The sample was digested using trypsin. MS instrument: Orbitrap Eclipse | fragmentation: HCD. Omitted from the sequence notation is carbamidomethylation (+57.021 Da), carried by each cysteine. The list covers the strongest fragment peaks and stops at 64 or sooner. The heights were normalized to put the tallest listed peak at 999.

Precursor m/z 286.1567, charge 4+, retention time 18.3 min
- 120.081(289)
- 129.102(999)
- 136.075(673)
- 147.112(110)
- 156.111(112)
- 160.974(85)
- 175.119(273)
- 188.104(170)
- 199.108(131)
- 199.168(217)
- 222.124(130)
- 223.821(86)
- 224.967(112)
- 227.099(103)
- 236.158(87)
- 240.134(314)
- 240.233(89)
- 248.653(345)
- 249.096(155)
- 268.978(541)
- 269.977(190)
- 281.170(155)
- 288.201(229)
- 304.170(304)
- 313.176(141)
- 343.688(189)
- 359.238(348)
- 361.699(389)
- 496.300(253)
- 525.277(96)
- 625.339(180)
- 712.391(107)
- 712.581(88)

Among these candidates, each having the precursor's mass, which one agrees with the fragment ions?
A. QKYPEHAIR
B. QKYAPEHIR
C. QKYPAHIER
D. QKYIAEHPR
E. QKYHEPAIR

A: QKYPEHAIR.

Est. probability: 99%
Matched peaks:
- 136.075: immonium Y
- 175.119: y1
- 240.134: b2-NH3
- 248.653: y4++
- 288.201: y2
- 304.170: y5-H2O++
- 313.176: y5++
- 359.238: y3
- 361.699: y6++
- 496.300: y4
- 625.339: y5